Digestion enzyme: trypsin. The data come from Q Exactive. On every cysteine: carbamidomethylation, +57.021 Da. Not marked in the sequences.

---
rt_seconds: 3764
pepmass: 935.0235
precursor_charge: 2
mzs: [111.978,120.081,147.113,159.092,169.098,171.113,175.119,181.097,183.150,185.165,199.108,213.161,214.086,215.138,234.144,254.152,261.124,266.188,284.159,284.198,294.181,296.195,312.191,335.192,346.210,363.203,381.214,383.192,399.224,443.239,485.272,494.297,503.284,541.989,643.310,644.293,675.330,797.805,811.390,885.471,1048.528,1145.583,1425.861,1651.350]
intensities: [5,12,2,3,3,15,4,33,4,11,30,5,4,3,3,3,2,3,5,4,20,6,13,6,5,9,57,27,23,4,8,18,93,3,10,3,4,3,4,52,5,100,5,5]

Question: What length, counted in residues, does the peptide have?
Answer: Residues: 18.

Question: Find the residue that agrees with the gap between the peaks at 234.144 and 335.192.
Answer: The peaks are 101.048 apart, matching threonine (T) with residue mass 101.048.

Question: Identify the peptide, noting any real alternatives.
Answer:
1. IVPTISIPYPLGDPATSK (0.98)

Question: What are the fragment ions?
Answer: 147.113 [y1]; 234.144 [y2]; 335.192 [y3]; 503.284 [y5]; 675.330 [y7]; 885.471 [y9]; 443.239 [y9^2+]; 1048.528 [y10]; 1145.583 [y11]; 213.161 [b2]; 485.272 [y5-18]; 185.165 [a2]; 169.098 [int(PA)]; 171.113 [int(LG)]; 181.097 [int(PT-18)]; 199.108 [int(PT)]; 215.138 [int(TI)]; 261.124 [int(PY)]; 294.181 [int(PTI-18)]; 312.191 [int(PTI)]; 383.192 [int(PLGD)]; 399.224 [int(PTIS)]; 643.310 [int(PYPLGD)]

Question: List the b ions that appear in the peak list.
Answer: b2.